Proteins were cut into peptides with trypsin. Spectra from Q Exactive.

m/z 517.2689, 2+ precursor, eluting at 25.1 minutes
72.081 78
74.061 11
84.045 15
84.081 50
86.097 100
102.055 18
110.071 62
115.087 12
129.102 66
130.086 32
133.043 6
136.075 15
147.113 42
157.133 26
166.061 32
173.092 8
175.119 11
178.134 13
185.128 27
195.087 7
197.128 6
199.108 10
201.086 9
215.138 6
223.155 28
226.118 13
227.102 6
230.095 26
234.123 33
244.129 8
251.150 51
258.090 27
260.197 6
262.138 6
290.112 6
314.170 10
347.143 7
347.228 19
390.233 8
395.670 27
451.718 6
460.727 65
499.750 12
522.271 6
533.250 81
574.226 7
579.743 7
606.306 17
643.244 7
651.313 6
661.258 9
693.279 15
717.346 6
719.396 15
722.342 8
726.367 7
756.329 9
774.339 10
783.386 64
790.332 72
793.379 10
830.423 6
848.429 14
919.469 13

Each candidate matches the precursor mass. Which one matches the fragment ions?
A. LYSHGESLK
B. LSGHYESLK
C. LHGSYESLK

Option: C; peptide: LHGSYESLK.

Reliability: firm, 99%
Peak assignments: 147.113 -> y1, 260.197 -> y2, 347.228 -> y3, 726.367 -> y6, 783.386 -> y7, 460.727 -> y8++, 251.150 -> b2, 774.339 -> b7, 129.102 -> y1-H2O, 130.086 -> y1-NH3, 451.718 -> y8-H2O++, 756.329 -> b7-H2O, 223.155 -> a2, 84.045 -> Imm-E-H2O, 84.081 -> Imm-K-NH3, 86.097 -> Imm-L/I, 102.055 -> Imm-E, 110.071 -> Imm-H, 136.075 -> Imm-Y